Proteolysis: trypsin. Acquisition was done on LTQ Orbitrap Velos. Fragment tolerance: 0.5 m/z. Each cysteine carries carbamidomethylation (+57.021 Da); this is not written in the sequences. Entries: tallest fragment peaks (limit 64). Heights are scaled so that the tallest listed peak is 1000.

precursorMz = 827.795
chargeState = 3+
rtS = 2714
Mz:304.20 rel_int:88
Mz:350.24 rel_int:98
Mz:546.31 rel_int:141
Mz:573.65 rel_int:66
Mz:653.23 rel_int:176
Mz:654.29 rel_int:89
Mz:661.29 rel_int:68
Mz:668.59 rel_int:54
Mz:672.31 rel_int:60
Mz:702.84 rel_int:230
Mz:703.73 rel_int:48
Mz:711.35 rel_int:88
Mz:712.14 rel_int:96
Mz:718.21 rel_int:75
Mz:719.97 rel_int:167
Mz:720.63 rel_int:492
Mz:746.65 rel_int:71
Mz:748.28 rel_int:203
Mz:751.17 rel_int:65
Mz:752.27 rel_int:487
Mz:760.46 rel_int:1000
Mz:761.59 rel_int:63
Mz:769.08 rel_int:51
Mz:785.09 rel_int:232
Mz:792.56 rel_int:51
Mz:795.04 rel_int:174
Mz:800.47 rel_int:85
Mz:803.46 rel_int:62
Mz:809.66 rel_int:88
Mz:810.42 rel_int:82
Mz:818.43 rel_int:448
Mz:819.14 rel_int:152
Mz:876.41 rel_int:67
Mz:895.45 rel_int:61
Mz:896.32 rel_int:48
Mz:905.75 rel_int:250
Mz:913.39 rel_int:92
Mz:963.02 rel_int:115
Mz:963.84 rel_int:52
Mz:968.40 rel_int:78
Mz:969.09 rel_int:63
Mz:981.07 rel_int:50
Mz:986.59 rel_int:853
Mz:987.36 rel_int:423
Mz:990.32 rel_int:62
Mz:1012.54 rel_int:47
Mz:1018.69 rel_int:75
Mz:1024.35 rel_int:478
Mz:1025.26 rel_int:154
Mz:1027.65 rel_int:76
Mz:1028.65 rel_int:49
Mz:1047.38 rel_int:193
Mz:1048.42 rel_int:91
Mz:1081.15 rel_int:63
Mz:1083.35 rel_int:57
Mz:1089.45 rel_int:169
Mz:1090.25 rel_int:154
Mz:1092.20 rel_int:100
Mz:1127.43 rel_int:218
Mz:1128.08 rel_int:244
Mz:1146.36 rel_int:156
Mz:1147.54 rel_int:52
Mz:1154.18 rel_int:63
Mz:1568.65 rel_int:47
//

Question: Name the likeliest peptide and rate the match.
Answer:
- VKAEEDKIPLLVVGNKSDLEER (prob. 0.99)

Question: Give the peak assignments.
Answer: 752.27 [y20+++] | 905.75 [y16++] | 1128.08 [y20++] | 785.09 [y14++] | 748.28 [y6] | 1047.38 [y9] | 1089.45 [b20++] | 1146.36 [y10] | 546.31 [y4] | 963.02 [y17++] | 1092.20 [y19++] | 913.39 [b8] | 1048.42 [y9 isotope] | 304.20 [y2] | 800.47 [b7] | 968.40 [b18++] | 1027.65 [y18++] | 1018.69 [y18-H2O++] | 661.29 [y5] | 876.41 [y7] | 573.65 [y10++] | 1154.18 [b21++] | 803.46 [b15++] | 990.32 [y8] | 895.45 [b8-H2O] | 672.31 [b6] | 668.59 [b12++] | 1147.54 [y10 isotope] | 1568.65 [y14]